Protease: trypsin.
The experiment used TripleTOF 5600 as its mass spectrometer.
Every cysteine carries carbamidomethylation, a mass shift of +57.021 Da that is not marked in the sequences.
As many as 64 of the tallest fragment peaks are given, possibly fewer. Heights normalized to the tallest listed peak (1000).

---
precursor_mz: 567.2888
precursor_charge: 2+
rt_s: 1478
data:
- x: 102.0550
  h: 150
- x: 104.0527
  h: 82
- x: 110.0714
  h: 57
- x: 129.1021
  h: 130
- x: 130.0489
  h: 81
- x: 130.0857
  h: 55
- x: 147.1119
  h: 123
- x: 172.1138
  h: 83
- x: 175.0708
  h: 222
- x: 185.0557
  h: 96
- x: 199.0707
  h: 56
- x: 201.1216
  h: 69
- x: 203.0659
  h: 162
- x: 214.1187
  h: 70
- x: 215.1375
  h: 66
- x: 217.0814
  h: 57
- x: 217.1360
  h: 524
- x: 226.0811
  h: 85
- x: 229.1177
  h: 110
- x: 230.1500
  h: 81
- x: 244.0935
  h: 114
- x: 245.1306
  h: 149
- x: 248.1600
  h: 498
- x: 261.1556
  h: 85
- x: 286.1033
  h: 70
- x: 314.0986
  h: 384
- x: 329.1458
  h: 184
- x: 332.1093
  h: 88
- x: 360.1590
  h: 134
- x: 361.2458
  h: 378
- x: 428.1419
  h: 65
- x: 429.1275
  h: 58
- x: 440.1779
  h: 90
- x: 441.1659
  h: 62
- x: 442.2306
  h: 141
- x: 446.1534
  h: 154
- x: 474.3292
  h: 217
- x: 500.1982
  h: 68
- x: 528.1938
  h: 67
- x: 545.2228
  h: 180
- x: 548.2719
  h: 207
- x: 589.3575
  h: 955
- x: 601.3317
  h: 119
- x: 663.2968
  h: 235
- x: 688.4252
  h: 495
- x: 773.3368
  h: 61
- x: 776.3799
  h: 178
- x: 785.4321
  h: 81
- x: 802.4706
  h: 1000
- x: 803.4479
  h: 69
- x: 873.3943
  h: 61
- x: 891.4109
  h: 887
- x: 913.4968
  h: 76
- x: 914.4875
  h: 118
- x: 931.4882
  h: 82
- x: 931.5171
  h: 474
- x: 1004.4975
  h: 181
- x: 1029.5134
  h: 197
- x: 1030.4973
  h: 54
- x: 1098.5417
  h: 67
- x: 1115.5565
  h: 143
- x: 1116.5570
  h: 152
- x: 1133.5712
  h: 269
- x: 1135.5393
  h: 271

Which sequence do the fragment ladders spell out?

Converting the precursor at m/z 567.2888 (2+) to neutral mass gives 1132.563 Da.

y ions: C-terminus first, starting mass water plus a proton (19.018):
y1 147.1119: +128.0941 = K
y2 248.1600: +101.0481 = T
y3 361.2458: +113.0858 = L/I
y4 474.3292: +113.0834 = L/I
y5 589.3575: +115.0283 = D
y6 688.4252: +99.0677 = V
y7 802.4706: +114.0454 = N
y8 931.5171: +129.0465 = E
Difference between MH+ and the last y ion: 202.05 = maybe D + S; order not shown

b ladder, starting at 1.007 for a proton, read from the N-terminus:
b2 203.0659: +202.0586 = maybe A + M, or D + S; order not shown
b3 332.1093: +129.0434 = E
b4 446.1534: +114.0441 = N
b5 545.2228: +99.0694 = V
b7 773.3368: +228.1140 = maybe D + L/I, or E + V; order not shown
From: last b ion; to: whole peptide (MH+ - H2O); difference: 342.22 = an unassigned stretch

These singly charged ions give only part of the sequence: [gap 202.0586]ENVDLLTK. Leu and Ile weigh the same, so both are written L.

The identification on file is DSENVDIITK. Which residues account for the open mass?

Gap 202.0586 -> DS (202.059)
The peptide's calculated mass is 1132.561 Da.

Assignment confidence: very strong
Fragment matches:
102.0550 imm E
129.1021 y1-18
130.0857 y1-17
147.1119 y1
175.0708 a2
185.0557 b2-18
199.0707 internal-SE-18
203.0659 b2
214.1187 internal-NV
215.1375 internal-IT
217.0814 internal-SE
226.0811 internal-EN-18
229.1177 internal-DI
230.1500 y2-18
244.0935 internal-EN
248.1600 y2
314.0986 b3-18
329.1458 internal-NVD
332.1093 b3
361.2458 y3
428.1419 b4-18
429.1275 b4-17
442.2306 internal-NVDI
446.1534 b4
474.3292 y4
528.1938 b5-17
545.2228 b5
589.3575 y5
688.4252 y6
773.3368 b7
802.4706 y7
913.4968 y8-18
914.4875 y8-17
931.5171 y8
1133.5712 parent